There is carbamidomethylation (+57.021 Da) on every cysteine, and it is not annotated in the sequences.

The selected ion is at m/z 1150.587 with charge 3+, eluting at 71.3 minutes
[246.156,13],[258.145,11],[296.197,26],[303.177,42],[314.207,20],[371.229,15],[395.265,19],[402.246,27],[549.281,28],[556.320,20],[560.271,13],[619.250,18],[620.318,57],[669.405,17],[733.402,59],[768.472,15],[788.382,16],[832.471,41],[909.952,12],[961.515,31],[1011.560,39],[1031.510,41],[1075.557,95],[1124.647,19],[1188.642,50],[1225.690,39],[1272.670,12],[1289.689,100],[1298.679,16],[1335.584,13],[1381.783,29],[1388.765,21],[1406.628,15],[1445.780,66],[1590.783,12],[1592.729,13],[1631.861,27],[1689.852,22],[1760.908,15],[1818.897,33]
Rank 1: LLSVAGDCSKPGIYEVEWGVTLNEVLAM[Oxidation]VGAR [very high]
Molecular formula: C152H245N39O48S2; Monoisotopic mass: 3448.7371 Da; Cleavages seen: 18 of 31; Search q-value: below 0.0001; Neutral mass: 3448.739 Da; Stretches of unproven order: L1-S3, V4-I13, Y14-E15, A31-R32
Annotated peaks: y2 246.156; internal-SVA 258.145; b3-H2O 296.197; y3 303.177; b3 314.207; internal-LSVA 371.229; b4-H2O 395.265; y4 402.246; y5 549.281; y6-CH4SO 556.320; internal-PGIYE 560.271; y6 620.318; y7-CH4SO 669.405; y7 733.402; y8-CH4SO 768.472; y8 832.471; b17 2+ 909.952; y9 961.515; y10-CH4SO 1011.560; y10 1075.557; y11-CH4SO 1124.647; y11 1188.642; y12-CH4SO 1225.690; y12-NH3 1272.670; y12 1289.689; b13 1298.679; y14-CH4SO 1381.783; y13 1388.765; y14 1445.780; b15 1590.783; y15 1631.861; b16 1689.852; y16 1760.908; b17 1818.897

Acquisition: The sample comes from Cupriavidus necator H16. The sample: strain: H16 (DSM 428); genome: GCA_000009285.2; material: whole cells; setting: chemostat steady state; medium: minimal medium, ammonium limitation (fructose carbon source); dilution rate: 0.25 per hour. Protein cleavage by trypsin. Precursors were fragmented using HCD; instrument: Q Exactive HF.